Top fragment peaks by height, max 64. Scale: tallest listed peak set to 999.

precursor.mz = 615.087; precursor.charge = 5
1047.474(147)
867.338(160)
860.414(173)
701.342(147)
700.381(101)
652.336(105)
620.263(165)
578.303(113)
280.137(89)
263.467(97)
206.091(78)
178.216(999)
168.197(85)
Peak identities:
m/z 620.26: y5
m/z 867.34: y7
m/z 280.14: b3
m/z 578.30: b6
m/z 701.34: b14^2
Possible identities:
1. AHAAQVTC(cam)VAASPHK(gg)DSVFLSC(cam)SEDNR - 0.60

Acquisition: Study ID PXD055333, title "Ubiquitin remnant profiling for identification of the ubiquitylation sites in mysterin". Source species: Homo sapiens. Experimental condition: strain: HEK293T; material: cells; genotype: mysterin wild type overexpression; extract: K-ε-GG ubiquitin remnant peptide enrichment. Proteolysis was carried out with trypsin. Fragmentation by HCD; spectra measured on Orbitrap Fusion Lumos.